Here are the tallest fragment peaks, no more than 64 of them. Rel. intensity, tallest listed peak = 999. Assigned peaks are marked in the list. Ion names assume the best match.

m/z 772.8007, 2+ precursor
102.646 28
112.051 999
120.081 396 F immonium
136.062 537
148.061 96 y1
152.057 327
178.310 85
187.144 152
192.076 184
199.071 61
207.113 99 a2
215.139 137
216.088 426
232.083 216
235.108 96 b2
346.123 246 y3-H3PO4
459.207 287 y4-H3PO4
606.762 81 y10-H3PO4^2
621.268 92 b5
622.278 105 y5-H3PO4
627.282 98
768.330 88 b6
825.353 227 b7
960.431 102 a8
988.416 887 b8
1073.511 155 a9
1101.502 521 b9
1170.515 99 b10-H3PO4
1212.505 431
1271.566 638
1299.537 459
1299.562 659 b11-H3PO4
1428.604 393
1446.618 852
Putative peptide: FSDDRFGYIS(ph)EE
Match confidence: secure
Molecular formula: C65H90N15O27P | Theoretical neutral mass: 1543.5868 Da | Precursor mass error: +0.0 ppm | Share of listed intensity explained: 41% | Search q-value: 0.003 | Order taken from the database: F1-S2, D3-R5, S10-E11

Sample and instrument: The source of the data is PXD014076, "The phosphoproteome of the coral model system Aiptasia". Origin (species): Exaiptasia diaphana. Phosphoproteomics of the sea anemone Aiptasia comparing aposymbiotic (symbiont-free) and symbiotic anemones. Sample details: material: whole anemones; extract: TiO2 phosphopeptide enrichment after high pH fractionation. Protease used: trypsin. Fragment m/z values are singly charged equivalents where a charge could be assigned, and as recorded otherwise.